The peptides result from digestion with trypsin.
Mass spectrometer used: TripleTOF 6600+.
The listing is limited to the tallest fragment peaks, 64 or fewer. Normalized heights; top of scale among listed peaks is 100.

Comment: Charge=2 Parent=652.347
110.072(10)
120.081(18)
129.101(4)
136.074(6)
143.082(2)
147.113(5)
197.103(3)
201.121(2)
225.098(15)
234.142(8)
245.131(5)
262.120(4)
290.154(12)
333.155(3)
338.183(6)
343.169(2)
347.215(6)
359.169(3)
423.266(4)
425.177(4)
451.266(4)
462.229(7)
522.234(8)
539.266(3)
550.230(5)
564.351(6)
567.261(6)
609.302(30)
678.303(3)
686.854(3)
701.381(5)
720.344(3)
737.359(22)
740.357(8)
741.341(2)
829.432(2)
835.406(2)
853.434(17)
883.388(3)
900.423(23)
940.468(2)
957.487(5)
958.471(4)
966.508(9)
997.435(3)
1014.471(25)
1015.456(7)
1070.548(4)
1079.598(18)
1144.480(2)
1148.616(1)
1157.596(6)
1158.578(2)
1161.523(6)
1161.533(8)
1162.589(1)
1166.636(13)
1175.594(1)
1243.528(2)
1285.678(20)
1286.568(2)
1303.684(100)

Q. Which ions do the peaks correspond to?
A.
- y1, 147.11
- y2, 234.14
- y6, 740.36
- y7, 853.43
- y8, 966.51
- y9, 1079.60
- y10, 1166.64
- b2, 225.10
- b3, 338.18
- b4, 451.27
- b5, 564.35
- b9, 1070.55
- b10, 1157.60
- y1-18, 129.10
- y7-18, 835.41
- y10-18, 1148.62
- a2, 197.10
- prec, 1303.68
- imm H, 110.07
- imm Y, 136.07

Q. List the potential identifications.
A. HSLIIYDDLSK
Conf.: 99%
Close rivals: -
Apparently also in the isolation window: AAFNYQFDATR, charge 2, m/z 652.31; its peaks: b2 143.08, y4 462.23, y5 609.30, y6 737.36, y7 900.42, y8 1014.47, y9 1161.53